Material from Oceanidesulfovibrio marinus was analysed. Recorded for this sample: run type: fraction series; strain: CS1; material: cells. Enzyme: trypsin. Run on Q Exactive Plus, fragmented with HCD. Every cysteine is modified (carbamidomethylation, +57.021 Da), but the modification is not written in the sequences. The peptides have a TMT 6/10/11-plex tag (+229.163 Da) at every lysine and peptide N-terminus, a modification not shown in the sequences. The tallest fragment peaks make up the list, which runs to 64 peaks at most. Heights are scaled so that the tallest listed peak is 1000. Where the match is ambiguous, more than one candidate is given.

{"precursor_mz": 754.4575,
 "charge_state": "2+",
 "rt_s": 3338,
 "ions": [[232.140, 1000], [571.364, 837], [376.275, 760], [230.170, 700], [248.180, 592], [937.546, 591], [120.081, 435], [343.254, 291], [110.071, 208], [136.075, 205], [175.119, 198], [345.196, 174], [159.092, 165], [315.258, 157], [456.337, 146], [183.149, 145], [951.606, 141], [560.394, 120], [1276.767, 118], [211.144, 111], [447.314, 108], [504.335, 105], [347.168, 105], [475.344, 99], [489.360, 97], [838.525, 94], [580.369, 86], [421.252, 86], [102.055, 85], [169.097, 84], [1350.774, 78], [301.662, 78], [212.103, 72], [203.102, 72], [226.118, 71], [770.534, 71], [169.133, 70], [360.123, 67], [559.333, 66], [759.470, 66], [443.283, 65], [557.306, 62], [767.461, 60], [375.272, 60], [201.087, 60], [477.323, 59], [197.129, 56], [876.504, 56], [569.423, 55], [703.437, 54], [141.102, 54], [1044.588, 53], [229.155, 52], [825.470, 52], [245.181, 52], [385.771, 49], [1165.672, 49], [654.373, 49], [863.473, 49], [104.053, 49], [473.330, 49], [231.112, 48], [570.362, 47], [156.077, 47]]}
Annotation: {"y2": 232.140, "b3": 571.364, "whole tag": 230.170, "y9": 937.546, "b1": 343.254, "y1": 175.119, "a1": 315.258, "b2": 456.337, "b7": 951.606, "b10": 1276.767, "y3": 347.168, "b6": 838.525, "y5": 557.306}
Rank 1: IIDPLGLPLDGR (near certain)
PTMs: only the fixed ones
Calculated monoisotopic mass: 1506.8973 Da
Precursor error: +2.1 ppm
Share of listed intensity explained: 44%
Cleavages seen: 8 of 11
Protein match: ATP synthase subunit alpha (atpA, A0A6P1ZCJ8)
Location: 119-130
Protein's organism: Oceanidesulfovibrio marinus